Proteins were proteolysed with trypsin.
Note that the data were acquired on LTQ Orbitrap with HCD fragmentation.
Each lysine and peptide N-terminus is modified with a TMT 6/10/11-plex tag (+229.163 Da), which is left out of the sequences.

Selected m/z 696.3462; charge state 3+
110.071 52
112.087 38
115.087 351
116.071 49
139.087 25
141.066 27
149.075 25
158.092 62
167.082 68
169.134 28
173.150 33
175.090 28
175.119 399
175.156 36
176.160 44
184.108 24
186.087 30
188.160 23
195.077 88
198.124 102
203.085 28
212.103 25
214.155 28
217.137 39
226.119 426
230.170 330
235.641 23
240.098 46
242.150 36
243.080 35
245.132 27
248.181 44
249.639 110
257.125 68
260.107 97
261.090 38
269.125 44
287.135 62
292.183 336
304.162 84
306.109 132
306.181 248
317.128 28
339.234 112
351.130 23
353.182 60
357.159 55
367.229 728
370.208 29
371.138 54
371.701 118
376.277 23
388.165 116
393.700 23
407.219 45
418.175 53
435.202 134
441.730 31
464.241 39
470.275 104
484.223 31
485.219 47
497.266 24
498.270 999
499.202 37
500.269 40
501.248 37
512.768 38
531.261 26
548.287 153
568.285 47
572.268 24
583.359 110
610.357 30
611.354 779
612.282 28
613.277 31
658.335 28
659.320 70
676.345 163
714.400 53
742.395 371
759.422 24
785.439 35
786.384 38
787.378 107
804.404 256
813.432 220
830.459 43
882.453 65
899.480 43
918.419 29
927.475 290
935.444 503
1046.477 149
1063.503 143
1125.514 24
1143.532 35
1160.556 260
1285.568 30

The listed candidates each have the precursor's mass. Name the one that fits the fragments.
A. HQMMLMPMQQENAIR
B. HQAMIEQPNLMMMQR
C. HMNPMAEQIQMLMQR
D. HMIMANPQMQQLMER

Choice D (HMIMANPQMQQLMER).

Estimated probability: 0.99
Identified fragments: 175.12 = y1; 304.16 = y2; 435.20 = y3; 548.29 = y4; 676.35 = y5; 804.40 = y6; 935.44 = y7; 1063.50 = y8; 1160.56 = y9; 367.23 = b1; 498.27 = b2; 249.64 = b2++; 611.35 = b3; 306.18 = b3++; 742.40 = b4; 371.70 = b4++; 813.43 = b5; 407.22 = b5++; 927.48 = b6; 464.24 = b6++; 512.77 = b7++; 158.09 = y1-NH3; 287.14 = y2-NH3; 418.18 = y3-NH3; 531.26 = y4-NH3; 658.34 = y5-H2O; 659.32 = y5-NH3; 787.38 = y6-NH3; 393.70 = y6-H2O++; 918.42 = y7-NH3; 1046.48 = y8-NH3; 1143.53 = y9-NH3; 572.27 = y9-NH3++; 568.29 = b8-NH3++; 339.23 = a1; 470.28 = a2; 583.36 = a3; 714.40 = a4; 785.44 = a5; 899.48 = a6; 175.09 = int. MA-CO; 184.11 = int. NP-CO; 186.09 = int. AN; 198.12 = int. PQ-CO; 203.09 = int. MA; 212.10 = int. NP; 214.16 = int. QL-CO; 217.14 = int. MI-CO; 226.12 = int. PQ; 242.15 = int. QL; 243.08 = int. ME-H2O; 245.13 = int. MI; 257.13 = int. QQ; 260.11 = int. QM; 261.09 = int. ME; 317.13 = int. MAN; 357.16 = int. PQM; 370.21 = int. QQL; 388.17 = int. QMQ; 485.22 = int. PQMQ; 501.25 = int. MQQL; 613.28 = int. PQMQQ; 110.07 = immonium H; 112.09 = immonium R-NH3; 230.17 = whole tag